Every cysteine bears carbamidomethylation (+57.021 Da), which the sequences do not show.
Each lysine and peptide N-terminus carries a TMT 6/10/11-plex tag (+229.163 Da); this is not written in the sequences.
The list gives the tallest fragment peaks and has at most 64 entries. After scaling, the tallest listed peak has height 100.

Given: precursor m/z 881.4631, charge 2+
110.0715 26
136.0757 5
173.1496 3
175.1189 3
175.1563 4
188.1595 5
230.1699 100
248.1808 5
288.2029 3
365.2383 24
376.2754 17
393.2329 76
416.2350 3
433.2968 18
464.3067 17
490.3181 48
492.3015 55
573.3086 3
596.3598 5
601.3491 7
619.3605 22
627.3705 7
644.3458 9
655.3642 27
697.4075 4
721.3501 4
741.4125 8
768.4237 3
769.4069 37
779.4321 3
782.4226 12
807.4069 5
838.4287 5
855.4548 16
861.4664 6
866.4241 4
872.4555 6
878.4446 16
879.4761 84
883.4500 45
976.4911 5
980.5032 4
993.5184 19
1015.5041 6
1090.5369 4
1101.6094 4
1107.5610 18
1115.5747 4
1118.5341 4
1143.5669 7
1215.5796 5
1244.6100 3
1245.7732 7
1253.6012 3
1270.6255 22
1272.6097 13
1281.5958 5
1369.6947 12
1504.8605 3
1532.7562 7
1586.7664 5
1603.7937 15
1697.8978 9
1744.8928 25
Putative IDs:
1. YVYNNPYEGGK 99%
Mods: only the fixed ones | Error: -1.3 ppm | Bond coverage: 10 of 10 | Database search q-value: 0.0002 | Source protein: Phosphoribosylformylglycinamidine synthase subunit PurL (purL, P65900)
Peak assignments: imm. Y at 136.0757, intact tag at 230.1699, a1 at 365.2383, y1 at 376.2754, b1 at 393.2329, y2 at 433.2968, a2 at 464.3067, y3 at 490.3181, b2 at 492.3015, y4-H2O at 601.3491, y4 at 619.3605, a3 at 627.3705, b3 at 655.3642, a4 at 741.4125, b4 at 769.4069, y5 at 782.4226, a5 at 855.4548, y6-H2O at 861.4664, b5-NH3 at 866.4241, p-H2O^2+ at 872.4555, y6 at 879.4761, b5 at 883.4500, y7-NH3 at 976.4911, b6 at 980.5032, y7 at 993.5184, y8-NH3 at 1090.5369, y8 at 1107.5610, a7 at 1115.5747, b7 at 1143.5669, a8 at 1244.6100, y9-NH3 at 1253.6012, y9 at 1270.6255, b8 at 1272.6097, y10 at 1369.6947

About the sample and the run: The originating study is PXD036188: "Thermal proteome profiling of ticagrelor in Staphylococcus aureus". Material from Staphylococcus aureus was analysed. Sample conditions: tmt mix: ticagrelor doses and temperatures (2D thermal proteome profiling). Cleaved with trypsin. The peptides were measured on Q Exactive.